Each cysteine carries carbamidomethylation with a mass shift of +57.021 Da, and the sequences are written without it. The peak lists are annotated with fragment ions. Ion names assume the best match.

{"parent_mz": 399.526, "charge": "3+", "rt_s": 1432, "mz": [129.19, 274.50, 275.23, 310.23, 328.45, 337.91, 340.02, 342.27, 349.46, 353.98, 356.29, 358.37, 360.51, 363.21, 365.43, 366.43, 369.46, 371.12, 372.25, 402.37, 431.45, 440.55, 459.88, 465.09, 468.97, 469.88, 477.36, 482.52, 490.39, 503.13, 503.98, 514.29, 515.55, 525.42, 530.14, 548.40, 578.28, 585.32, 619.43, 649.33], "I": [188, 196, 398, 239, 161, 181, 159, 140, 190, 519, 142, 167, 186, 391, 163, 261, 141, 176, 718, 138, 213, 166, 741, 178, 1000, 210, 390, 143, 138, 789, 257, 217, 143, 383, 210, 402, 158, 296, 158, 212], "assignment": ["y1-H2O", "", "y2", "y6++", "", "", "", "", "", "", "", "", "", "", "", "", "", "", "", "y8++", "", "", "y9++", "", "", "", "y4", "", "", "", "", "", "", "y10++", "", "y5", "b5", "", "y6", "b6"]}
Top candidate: M[+15.9949]MDALAASDKK (0.80) / MM[+15.9949]DALAASDKK (0.15)
Same sequence; the site is what is uncertain.
Protein match: Rho-GTPase-activating protein RGD2 (RGD2, P43556) | Taxon: Saccharomyces cerevisiae | Precursor neutral mass: 1195.556 Da

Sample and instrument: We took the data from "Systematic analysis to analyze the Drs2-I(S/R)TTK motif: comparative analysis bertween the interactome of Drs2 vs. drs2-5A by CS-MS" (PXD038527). Organism of origin: Saccharomyces cerevisiae. The study examines which proteins bind the ISTTK motif in the N-terminal tail of the yeast flippase Drs2. GFP pull-downs after in vivo DSSO crosslinking compare the interactome of Drs2-GFP with that of the drs2-5A-GFP mutant (ISTTK replaced by AAAAA). Sample details: material: cells; treatment: DSSO crosslinking 2.5 mM; extract: GFP-Trap pull-down. Proteins were cut into peptides with trypsin. Fragment spectra were generated by CID and measured on LTQ Orbitrap Velos. Fragment masses are of low resolution, good to about 0.5 m/z.